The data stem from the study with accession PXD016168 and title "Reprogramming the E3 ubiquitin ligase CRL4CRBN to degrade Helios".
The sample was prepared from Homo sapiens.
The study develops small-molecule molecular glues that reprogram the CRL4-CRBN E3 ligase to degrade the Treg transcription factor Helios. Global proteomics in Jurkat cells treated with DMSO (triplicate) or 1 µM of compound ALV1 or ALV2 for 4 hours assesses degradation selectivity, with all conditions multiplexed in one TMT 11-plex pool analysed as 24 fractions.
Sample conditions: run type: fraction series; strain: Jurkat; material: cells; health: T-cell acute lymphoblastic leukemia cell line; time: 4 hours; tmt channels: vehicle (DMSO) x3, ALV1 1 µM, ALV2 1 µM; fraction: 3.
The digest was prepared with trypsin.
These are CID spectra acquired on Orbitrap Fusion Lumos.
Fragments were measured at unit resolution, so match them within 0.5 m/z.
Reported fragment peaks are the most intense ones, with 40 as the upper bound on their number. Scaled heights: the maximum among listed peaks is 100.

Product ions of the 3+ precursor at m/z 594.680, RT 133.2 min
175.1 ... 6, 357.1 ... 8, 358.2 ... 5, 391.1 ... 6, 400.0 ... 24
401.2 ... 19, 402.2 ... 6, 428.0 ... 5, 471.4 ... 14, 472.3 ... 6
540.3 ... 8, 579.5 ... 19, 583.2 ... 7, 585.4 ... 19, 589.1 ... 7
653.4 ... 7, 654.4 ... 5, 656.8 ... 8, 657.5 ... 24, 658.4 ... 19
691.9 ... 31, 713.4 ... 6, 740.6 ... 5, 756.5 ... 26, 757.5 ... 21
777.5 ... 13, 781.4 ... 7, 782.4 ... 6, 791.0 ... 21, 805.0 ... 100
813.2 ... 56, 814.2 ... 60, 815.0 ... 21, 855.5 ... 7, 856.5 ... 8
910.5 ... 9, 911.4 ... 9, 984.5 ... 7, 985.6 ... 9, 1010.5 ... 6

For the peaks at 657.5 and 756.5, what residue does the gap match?
Difference 99.0, in line with valine (V) (residue mass 99.1).

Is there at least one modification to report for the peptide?
Affirmative: a TMT 6/10/11-plex tag on the N-terminus.

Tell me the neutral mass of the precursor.
1781.018 Da, i.e. (m/z − 1.00728) × 3.

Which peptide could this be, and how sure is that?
{"[+229.1629]-GALWVVEQLRPER": "99%"}

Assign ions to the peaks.
y1	175.1
y6 2+	400.0
b3	471.4
b3 isotope	472.3
y4-NH3	540.3
y5-NH3	653.4
y10 2+	656.8
b4	657.5
b10 2+	691.9
b5	756.5
y6-NH3	781.4
b6	855.5
y7-NH3	910.5
b7	984.5

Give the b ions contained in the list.
b3, b4, b5, b6, b7 and b10.

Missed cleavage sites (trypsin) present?
No site was missed.

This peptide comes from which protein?
Endonuclease G, mitochondrial (ENDOG, Q14249), residues 91 to 103.

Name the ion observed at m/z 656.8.
Ion: y10 2+. m/z: 656.8. Corresponds to the last 10 residues (WVVEQLRPER), charge 2+.